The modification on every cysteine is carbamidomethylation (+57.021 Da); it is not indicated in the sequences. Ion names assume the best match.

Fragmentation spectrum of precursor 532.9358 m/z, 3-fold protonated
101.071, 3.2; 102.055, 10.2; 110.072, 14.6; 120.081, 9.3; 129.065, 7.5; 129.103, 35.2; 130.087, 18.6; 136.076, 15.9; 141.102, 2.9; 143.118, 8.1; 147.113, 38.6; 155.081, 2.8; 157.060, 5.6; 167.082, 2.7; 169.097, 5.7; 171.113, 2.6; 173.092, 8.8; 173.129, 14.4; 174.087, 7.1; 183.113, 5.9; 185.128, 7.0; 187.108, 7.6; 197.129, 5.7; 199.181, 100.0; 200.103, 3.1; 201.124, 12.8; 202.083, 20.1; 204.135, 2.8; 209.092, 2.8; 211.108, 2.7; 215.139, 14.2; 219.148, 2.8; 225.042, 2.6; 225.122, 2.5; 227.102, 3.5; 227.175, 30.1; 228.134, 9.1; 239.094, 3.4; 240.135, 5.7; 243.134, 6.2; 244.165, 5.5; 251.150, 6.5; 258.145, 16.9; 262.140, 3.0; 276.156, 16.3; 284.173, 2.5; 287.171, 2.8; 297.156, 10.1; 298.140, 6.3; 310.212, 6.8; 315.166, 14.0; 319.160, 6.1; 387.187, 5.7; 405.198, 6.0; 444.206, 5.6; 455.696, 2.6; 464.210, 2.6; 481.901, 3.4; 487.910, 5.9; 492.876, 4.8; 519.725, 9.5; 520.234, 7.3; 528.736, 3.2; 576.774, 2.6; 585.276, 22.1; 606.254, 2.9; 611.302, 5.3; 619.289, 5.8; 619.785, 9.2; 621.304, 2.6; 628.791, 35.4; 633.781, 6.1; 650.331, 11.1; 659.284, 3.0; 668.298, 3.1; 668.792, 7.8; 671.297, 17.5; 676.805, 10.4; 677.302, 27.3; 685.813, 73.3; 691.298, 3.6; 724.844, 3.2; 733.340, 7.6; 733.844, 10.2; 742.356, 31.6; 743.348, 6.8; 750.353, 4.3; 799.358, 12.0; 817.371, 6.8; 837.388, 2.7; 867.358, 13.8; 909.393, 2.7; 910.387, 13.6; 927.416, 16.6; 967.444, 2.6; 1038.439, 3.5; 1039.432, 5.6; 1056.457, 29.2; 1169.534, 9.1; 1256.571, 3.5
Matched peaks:
| m/z | ion |
|---|---|
| 147.11 | y(1) +K |
| 276.16 | y(2) +E |
| 405.20 | y(3) +E |
| 671.30 | y(5) +HE |
| 799.36 | y(6) +Q |
| 927.42 | y(7) +Q |
| 464.21 | y(7)++ |
| 1056.46 | y(8) +E |
| 528.74 | y(8)++ |
| 1169.53 | y(9) +L |
| 585.28 | y(9)++ |
| 1256.57 | y(10) +S |
| 628.79 | y(10)++ |
| 685.81 | y(11)++ +N |
| 742.36 | y(12)++ +L |
| 227.18 | b(2) +IL |
| 129.10 | y(1)-H2O |
| 130.09 | y(1)-NH3 |
| 258.15 | y(2)-H2O |
| 387.19 | y(3)-H2O |
| 910.39 | y(7)-NH3 |
| 455.70 | y(7)-NH3++ |
| 1038.44 | y(8)-H2O |
| 1039.43 | y(8)-NH3 |
| 519.73 | y(8)-H2O++ |
| 619.79 | y(10)-H2O++ |
| 676.81 | y(11)-H2O++ |
| 677.30 | y(11)-NH3++ |
| 733.84 | y(12)-NH3++ |
| 199.18 | a(2) |
| 173.13 | internal SL-CO |
| 174.09 | internal NS-CO |
| 183.11 | internal SL-H2O |
| 201.12 | internal SL |
| 202.08 | internal NS |
| 215.14 | internal LE-CO |
| 225.12 | internal LE-H2O |
| 228.13 | internal LN |
| 243.13 | internal LE |
| 297.16 | internal LNS-H2O |
| 315.17 | internal LNS |
| 444.21 | internal NSLE |
| 101.07 | Imm-Q |
| 102.06 | Imm-E |
| 110.07 | Imm-H |
First choice: ILNSLEQQHEEEK, 99%
Chemical formula: C67H109N19O26; Explained intensity: 73%; Bond coverage: 11 of 12; Taxon: Homo sapiens; Neutral mass: 1595.786 Da; Order not shown by the fragments: H9-E10

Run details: The sample analysed here came from Homo sapiens. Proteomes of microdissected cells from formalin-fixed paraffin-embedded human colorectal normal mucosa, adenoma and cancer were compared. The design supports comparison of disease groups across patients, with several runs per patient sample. The sample: material: colorectal tissue, microdissected cells (FFPE); clinical group: adenoma. Fragmentation | HCD.